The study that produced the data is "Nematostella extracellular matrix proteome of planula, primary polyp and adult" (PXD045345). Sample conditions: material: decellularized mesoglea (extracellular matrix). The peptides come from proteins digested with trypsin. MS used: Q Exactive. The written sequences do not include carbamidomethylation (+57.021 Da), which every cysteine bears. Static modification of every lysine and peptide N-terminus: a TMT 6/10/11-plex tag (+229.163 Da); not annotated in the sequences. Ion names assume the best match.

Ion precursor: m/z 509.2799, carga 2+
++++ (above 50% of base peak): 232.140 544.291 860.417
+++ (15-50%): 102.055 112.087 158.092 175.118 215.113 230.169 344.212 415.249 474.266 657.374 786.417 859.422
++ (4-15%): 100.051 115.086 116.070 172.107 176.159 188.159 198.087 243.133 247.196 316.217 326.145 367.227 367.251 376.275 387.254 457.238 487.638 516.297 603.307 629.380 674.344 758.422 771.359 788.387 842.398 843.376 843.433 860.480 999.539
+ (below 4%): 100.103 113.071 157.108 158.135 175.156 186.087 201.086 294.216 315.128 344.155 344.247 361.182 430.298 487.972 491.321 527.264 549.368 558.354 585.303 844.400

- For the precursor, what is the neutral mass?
  With 1.00728 as the proton mass, (m/z − 1.00728) × 2 = 1016.545 Da.

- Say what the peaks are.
    175.118 y1
  232.140 y2
  361.182 y3
  474.266 y4
  603.307 y5
  674.344 y6
  344.212 b1
  415.249 b2
  544.291 b3
  657.374 b4
  786.417 b5
  843.433 b6
  157.108 y1-H2O
  158.092 y1-NH3
  215.113 y2-NH3
  344.155 y3-NH3
  457.238 y4-NH3
  585.303 y5-H2O
  527.264 b3-NH3
  316.217 a1
  387.254 a2
  516.297 a3
  629.380 a4
  758.422 a5
  201.086 internal-AE
  243.133 internal-EL
  102.055 imm E
  112.087 imm R-NH3
  230.169 tag ion

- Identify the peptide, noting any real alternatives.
  NAELEGR
How sure: firm, 99%

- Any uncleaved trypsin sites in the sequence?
  No, none.

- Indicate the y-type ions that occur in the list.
  y1, y2, y3, y4, y5 and y6.

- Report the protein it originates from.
  Myosin motor domain-containing protein (NEMVEDRAFT_v1g60683, A7RUF8), residues 187 to 193.